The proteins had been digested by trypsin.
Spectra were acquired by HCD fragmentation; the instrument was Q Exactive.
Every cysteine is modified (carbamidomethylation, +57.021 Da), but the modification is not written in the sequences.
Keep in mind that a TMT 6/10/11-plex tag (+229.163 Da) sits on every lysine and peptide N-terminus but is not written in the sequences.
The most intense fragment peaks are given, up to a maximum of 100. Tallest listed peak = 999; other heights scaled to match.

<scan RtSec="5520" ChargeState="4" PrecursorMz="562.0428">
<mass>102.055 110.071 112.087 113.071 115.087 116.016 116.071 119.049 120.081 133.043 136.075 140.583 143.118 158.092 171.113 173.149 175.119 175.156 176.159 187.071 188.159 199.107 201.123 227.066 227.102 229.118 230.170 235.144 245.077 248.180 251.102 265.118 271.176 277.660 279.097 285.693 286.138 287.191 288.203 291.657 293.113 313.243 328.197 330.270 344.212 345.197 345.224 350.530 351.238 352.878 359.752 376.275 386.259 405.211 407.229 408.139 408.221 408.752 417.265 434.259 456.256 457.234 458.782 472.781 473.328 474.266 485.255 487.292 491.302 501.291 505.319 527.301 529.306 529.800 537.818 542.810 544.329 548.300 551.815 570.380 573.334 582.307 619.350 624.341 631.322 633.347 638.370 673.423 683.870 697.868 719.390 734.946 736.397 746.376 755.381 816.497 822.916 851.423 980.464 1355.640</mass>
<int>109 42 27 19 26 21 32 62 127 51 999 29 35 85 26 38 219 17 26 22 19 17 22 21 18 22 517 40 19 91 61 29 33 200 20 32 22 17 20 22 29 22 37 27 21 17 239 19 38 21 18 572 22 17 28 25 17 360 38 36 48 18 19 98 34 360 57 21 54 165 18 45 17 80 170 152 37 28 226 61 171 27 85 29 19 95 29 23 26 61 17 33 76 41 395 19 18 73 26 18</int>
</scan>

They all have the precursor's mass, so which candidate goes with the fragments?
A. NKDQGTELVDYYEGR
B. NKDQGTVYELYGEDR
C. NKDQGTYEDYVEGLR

NKDQGTYEDYVEGLR, candidate C.

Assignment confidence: 99%
Fragment matches: 175.119 = y1 | 288.203 = y2 | 345.224 = y3 | 474.266 = y4 | 573.334 = y5 | 736.397 = y6 | 851.423 = y7 | 980.464 = y8 | 344.212 = b1 | 351.238 = b2^2 | 816.497 = b3 | 408.752 = b3^2 | 472.781 = b4^2 | 501.291 = b5^2 | 551.815 = b6^2 | 633.347 = b7^2 | 697.868 = b8^2 | 755.381 = b9^2 | 158.092 = y1-NH3 | 271.176 = y2-NH3 | 328.197 = y3-NH3 | 456.256 = y4-H2O | 542.810 = b6-H2O^2 | 624.341 = b7-H2O^2 | 746.376 = b9-H2O^2 | 143.118 = internal GL-CO | 171.113 = internal GL | 187.071 = internal EG | 201.123 = internal VE-CO | 227.066 = internal ED-H2O | 229.118 = internal VE | 245.077 = internal ED | 251.102 = internal DY-CO | 265.118 = internal TY | 279.097 = internal DY | 286.138 = internal VEG | 293.113 = internal YE | 408.139 = internal YED | 102.055 = immonium E | 112.087 = immonium R-NH3 | 136.075 = immonium Y | 230.170 = intact tag